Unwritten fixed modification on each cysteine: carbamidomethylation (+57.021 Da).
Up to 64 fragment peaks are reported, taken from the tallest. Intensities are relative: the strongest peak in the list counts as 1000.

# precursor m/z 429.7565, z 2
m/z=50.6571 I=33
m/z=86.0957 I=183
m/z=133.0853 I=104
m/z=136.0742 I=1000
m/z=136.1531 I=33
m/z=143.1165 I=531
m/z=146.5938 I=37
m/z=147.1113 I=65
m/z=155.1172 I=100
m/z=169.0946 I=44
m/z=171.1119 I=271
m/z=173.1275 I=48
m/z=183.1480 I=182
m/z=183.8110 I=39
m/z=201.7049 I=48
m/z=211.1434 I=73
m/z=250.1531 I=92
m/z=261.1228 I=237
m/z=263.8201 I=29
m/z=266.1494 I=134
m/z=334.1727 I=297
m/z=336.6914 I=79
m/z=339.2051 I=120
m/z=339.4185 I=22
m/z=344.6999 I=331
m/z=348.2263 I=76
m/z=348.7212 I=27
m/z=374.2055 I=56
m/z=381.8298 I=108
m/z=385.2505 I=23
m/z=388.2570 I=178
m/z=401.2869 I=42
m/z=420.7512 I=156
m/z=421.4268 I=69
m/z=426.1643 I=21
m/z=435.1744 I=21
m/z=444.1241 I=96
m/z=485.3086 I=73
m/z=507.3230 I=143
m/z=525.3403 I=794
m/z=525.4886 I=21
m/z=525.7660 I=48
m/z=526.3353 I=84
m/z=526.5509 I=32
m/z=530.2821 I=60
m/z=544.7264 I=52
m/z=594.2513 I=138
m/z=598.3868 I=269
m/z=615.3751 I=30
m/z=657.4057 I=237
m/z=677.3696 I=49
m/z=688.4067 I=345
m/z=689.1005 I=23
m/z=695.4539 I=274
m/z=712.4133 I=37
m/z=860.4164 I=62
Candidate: YPLPLQK
Reliability: 70%
Also possible: something else, 30%
Precursor neutral mass: 857.498 Da
What each peak is: 86.0957 = L/I immonium, 136.0742 = Y immonium, 147.1113 = y1, 261.1228 = b2, 339.2051 = internal PLQ, 348.2263 = y6 2+, 374.2055 = b3, 388.2570 = y3, 420.7512 = prec-H2O 2+, 485.3086 = y4, 598.3868 = y5, 695.4539 = y6, 712.4133 = b6

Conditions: Source species: Equus caballus. Sample conditions: material: spermatozoa; method: reversed-phase UHPLC, positive ESI, Q-TOF, auto MS/MS, label-free. Proteins were digested with trypsin. MS/MS fragmentation: CID.